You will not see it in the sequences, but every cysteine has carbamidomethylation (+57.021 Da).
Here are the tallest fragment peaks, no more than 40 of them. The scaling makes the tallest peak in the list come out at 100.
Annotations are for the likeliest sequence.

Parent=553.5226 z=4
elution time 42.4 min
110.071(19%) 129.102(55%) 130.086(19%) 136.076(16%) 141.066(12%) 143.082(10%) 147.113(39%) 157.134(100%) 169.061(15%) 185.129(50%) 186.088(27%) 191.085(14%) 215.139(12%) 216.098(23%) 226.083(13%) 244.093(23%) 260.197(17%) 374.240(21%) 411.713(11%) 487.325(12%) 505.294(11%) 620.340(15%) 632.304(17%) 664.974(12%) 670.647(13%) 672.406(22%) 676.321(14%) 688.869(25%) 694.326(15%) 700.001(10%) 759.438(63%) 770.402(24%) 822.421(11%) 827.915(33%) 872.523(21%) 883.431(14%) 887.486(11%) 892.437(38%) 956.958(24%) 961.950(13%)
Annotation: [(147.113, "y(1)"), (260.197, "y(2)"), (374.240, "y(3)"), (487.325, "y(4)"), (672.406, "y(6)"), (759.438, "y(7)"), (872.523, "y(8)"), (505.294, "y(9)++"), (620.340, "y(11)++"), (688.869, "y(12)++"), (770.402, "y(13)++"), (827.915, "y(14)++"), (892.437, "y(15)++"), (956.958, "y(16)++"), (676.321, "y(17)+++"), (700.001, "y(18)+++"), (185.129, "b(2)"), (129.102, "y(1)-H2O"), (130.086, "y(1)-NH3"), (883.431, "y(15)-H2O++"), (157.134, "a(2)"), (186.088, "int. AN"), (216.098, "int. NE-CO"), (226.083, "int. NE-H2O"), (244.093, "int. NE"), (110.071, "immonium H"), (136.076, "immonium Y")]
Peptide: LANEEDYHTEHLSNALNIK
Confidence in the match: secure, 99%
PTMs: none
Molecular formula: C95H147N27O34
Calculated mass: 2210.0604 Da
Precursor error: +0.4 ppm
Share of listed intensity explained: 82%
Source protein: Gamma-glutamyl phosphate reductase (proA, A0AA86DZK0)
Location: 297-315
Precursor neutral mass: 2210.061 Da

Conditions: Organisms in this study: Sulfurospirillum multivorans and Sulfurospirillum cavolei NBRC 109482. Proteomics of Sulfurospirillum multivorans and Sulfurospirillum cavolei to study fermentative hydrogen production. Cells were grown on pyruvate alone (fermentation) or pyruvate with fumarate as electron acceptor (respiration), and their proteomes were compared to identify the hydrogenase and enzymes involved in fermentation. The sample: material: cells; extract: crude extract, short SDS gel cleanup. Cleaved with trypsin. Which instrument and fragmentation? Orbitrap Fusion and HCD.